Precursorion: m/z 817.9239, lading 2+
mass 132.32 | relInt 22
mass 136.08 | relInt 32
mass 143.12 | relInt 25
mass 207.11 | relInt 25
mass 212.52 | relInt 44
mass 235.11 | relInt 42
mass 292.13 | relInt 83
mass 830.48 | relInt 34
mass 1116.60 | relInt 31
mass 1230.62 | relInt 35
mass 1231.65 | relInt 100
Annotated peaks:
y7	830.48
y11	1230.62
b2	235.11
b3	292.13
a2	207.11
Y immonium	136.08
Best candidate: YAGIDGEVPRTESLK - good
PTMs: none | Chemical formula: C71H115N19O25 | Theoretical neutral mass: 1633.8312 Da | Error: +1.3 ppm | Matched intensity: 53% | Cleavages seen: 4 of 14 | Precursor neutral mass: 1633.833 Da | Order taken from the database: Y1-A2, D5-V8, P9-K15

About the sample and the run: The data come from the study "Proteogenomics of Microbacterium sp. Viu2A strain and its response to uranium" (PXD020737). Derived from Microbacterium sp. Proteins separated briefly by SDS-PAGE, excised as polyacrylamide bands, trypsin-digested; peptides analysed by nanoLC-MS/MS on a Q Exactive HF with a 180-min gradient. Sample conditions: strain: Viu2A. Proteins were cut into peptides with trypsin. Measured on Q Exactive HF.